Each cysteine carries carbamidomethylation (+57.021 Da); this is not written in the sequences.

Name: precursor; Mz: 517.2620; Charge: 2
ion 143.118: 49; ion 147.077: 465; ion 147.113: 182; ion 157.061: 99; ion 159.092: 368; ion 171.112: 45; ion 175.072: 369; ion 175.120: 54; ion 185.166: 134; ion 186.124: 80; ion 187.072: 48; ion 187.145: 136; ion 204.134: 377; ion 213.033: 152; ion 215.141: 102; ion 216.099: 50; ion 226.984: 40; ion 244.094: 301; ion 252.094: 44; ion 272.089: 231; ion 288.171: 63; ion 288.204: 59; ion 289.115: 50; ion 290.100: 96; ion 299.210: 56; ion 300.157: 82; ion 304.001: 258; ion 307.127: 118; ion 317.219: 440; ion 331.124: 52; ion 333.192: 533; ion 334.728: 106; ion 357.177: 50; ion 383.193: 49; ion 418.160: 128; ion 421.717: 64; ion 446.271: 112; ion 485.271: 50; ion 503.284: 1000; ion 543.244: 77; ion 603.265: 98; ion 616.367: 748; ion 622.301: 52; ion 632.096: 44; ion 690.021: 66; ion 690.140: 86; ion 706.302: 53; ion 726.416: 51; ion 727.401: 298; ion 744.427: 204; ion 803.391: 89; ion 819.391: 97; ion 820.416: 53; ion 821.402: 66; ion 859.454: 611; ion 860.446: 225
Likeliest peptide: SSDQLGELGK
Match confidence: 99%
Other possibilities: none
Chemical formula: C42H72N12O18
Theoretical neutral mass: 1032.5088 Da
Precursor error: +0.7 ppm
Explained intensity: 65%
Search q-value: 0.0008
Protein: ATPase inhibitor B, mitochondrial (atp5if1b, Q1LYB6)
Protein positions: 20-29
Protein's organism: Danio rerio
Specificity: one end was not made by the enzyme
Ion assignments: internal LG-CO at 143.118; a2 at 147.077; y1 at 147.113; b2-H2O at 157.061; internal LG at 171.112; b2 at 175.072; y2-H2O at 186.124; internal GE at 187.072; y2 at 204.134; internal DQ-CO at 216.099; internal DQ at 244.094; b3-H2O at 272.089; b3 at 290.100; y3-H2O at 299.210; internal LGE at 300.157; y3 at 317.219; internal SDQ at 331.124; internal DQL at 357.177; b4 at 418.160; y8-NH3(2+) at 421.717; y5-H2O at 485.271; y5 at 503.284; y6 at 616.367; y7-H2O at 726.416; y7-NH3 at 727.401; y7 at 744.427; y8 at 859.454

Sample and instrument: The sample was prepared from Danio rerio. Recorded for this sample: material: photoreceptor outer segments (retina); genotype: bbs1 knockout; time: adult, 5 months; extract: sucrose gradient enriched outer segments. Proteins were proteolysed with trypsin. Acquisition: HCD on Q Exactive HF.